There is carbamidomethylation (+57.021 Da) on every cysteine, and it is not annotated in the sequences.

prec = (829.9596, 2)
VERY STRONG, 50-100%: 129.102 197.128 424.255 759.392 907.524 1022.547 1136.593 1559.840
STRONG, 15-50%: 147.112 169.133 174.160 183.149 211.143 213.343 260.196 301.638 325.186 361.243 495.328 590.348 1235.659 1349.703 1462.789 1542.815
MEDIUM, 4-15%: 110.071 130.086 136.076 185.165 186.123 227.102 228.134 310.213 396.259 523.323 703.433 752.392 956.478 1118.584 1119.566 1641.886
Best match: VPLNVNN(deam)GFLGTATLK
Probability: 0.99
PTMs: deamidation on N7
Explained intensity: 81%
Backbone bonds with an ion: 12 of 15
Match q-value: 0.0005
Stretches of unproven order: G8-F9, G11-A13
Fragment assignments:
mz,ion
129.102,y1-H2O+
130.086,y1-NH3+
147.112,y1+
169.133,a2+
183.149,PL-CO internal
197.128,b2+
211.143,PL internal
228.134,LN internal
260.196,y2+
310.213,b3+
325.186,PLN internal
361.243,y3+
396.259,a4+
424.255,b4+
495.328,a5+
523.323,b5+
590.348,y6+
703.433,y7+
752.392,b7+
907.524,y9+
956.478,b9+
1022.547,y10+
1118.584,y11-H2O+
1119.566,y11-NH3+
1136.593,y11+
1235.659,y12+
1349.703,y13+
1462.789,y14+
1542.815,y15-NH3+
1559.840,y15+

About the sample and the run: Species: Xenopus laevis. Proteolytic enzyme: trypsin. Spectra were acquired on Q Exactive HF-X. Note that fragments of known charge are reported as if singly charged.